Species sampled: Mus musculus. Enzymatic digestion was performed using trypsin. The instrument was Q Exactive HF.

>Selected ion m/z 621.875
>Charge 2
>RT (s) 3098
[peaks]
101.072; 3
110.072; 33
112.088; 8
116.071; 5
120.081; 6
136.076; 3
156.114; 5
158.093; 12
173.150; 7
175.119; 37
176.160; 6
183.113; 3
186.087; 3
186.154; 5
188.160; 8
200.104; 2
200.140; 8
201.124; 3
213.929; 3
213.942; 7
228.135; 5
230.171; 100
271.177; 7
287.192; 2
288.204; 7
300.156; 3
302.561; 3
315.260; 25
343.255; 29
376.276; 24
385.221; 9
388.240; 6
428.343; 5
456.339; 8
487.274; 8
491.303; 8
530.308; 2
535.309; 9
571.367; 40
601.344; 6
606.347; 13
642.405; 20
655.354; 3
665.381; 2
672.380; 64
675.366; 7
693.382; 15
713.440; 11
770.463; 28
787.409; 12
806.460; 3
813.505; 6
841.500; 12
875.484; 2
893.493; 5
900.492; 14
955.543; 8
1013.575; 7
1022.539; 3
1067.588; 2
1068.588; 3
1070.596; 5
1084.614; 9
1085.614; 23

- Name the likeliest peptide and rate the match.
  #1 [TMT6plex]-LLDAAGANLR (high)

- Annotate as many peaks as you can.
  {"intact tag": 230.171, "y7": 672.380, "b3": 571.367, "y1": 175.119, "b1": 343.255, "b6": 770.463, "a1": 315.260, "b4": 642.405, "y9": 900.492, "b7": 841.500, "y1-NH3": 158.093, "y8": 787.409, "b5": 713.440, "y3-NH3": 385.221, "b2": 456.339, "internal-NL-CO": 200.140, "imm(R-NH3)": 112.088, "b8": 955.543, "y2": 288.204, "y2-NH3": 271.177, "y6": 601.344, "a7": 813.505, "a2": 428.343, "internal-NL": 228.135, "y7-NH3": 655.354, "internal-AN": 186.087, "internal-LDA": 300.156, "internal-AAG": 200.104, "y5": 530.308}

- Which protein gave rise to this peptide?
  Glyoxylate reductase/hydroxypyruvate reductase (Grhpr, Q91Z53), residues 67 to 76.

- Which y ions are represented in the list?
  y1, y2, y5, y6, y7, y8 and y9.

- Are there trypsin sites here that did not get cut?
  No missed cleavages.

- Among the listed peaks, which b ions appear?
  b1, b2, b3, b4, b5, b6, b7 and b8.